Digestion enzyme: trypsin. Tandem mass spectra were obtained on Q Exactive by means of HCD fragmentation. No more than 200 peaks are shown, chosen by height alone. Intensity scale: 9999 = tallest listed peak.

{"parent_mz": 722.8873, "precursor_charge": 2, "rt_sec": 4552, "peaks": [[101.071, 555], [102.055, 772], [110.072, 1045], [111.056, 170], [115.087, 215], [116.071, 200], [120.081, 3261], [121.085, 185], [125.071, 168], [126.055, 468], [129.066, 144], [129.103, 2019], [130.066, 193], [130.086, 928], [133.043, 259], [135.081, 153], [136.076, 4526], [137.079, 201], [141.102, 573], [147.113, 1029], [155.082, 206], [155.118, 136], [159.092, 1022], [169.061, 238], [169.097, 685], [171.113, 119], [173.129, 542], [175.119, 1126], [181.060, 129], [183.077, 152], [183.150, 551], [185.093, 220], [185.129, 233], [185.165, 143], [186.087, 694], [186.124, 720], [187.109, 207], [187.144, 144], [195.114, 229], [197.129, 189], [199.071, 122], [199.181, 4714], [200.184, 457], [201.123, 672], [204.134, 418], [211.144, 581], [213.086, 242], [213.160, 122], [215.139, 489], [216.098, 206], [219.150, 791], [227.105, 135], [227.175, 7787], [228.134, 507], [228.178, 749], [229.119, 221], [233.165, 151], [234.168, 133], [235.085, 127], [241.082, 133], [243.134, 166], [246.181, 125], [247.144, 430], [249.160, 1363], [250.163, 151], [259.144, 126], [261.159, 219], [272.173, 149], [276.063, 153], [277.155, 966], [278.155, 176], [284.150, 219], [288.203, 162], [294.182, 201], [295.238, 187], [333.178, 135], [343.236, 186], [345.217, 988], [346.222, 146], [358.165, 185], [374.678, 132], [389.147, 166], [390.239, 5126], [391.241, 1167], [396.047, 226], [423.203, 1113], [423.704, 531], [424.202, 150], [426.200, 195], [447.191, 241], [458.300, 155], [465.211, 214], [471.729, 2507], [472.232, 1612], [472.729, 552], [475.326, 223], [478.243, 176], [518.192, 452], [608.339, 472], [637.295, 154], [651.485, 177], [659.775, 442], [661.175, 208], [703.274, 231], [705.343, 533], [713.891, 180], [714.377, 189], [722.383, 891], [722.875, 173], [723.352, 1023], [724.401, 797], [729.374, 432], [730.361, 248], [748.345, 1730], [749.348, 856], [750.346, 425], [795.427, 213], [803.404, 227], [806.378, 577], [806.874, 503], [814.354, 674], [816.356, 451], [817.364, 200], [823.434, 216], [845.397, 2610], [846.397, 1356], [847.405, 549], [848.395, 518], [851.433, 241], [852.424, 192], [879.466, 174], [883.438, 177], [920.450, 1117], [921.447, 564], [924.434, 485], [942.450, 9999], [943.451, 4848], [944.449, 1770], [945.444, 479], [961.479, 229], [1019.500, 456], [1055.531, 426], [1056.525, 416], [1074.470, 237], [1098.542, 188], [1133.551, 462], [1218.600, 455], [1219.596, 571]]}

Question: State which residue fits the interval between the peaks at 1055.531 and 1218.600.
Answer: The residue matching the gap of 163.069 is tyrosine (Y), residue mass 163.063.

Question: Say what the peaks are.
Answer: 129.103 is y1-H2O, 130.086 is y1-NH3, 133.043 is immonium C(cam), 136.076 is immonium Y, 137.079 is immonium Y M+1, 147.113 is y1, 159.092 is immonium W, 183.150 is int LP-CO, 195.114 is int PP, 199.181 is a2, 200.184 is a2 M+1, 211.144 is int LP, 227.175 is b2, 228.178 is b2 M+1, 249.160 is int IY-CO, 250.163 is int IY-CO M+1, 277.155 is int IY, 278.155 is int IY M+1, 374.678 is y6^2, 390.239 is b3, 391.241 is b3 M+1, 423.203 is y7^2, 423.704 is y7^2 M+1, 424.202 is y7^2 M+2, 465.211 is y4, 471.729 is y8^2, 472.232 is y8^2 M+1, 472.729 is y8^2 M+2, 478.243 is int PPPW, 714.377 is prec-NH3^2, 748.345 is y6, 749.348 is y6 M+1, 750.346 is y6 M+2, 845.397 is y7, 846.397 is y7 M+1, 847.405 is y7 M+2, 924.434 is y8-H2O, 942.450 is y8, 943.451 is y8 M+1, 944.449 is y8 M+2, 1055.531 is y9, 1218.600 is y10, 1219.596 is y10 M+1

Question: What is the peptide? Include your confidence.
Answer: LIYLPPPWGTC[+57.0215]K
Confidence: firm, 99%

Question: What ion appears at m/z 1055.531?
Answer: The identity of the m/z 1055.531 peak is y9: the last 9 residues (LPPPWGTCK), charge 1+.

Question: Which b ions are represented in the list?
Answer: b2 and b3.

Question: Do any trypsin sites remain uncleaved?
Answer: It has none.

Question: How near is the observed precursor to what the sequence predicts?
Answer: The error is +1.1 ppm relative to the theoretical m/z of 722.8865.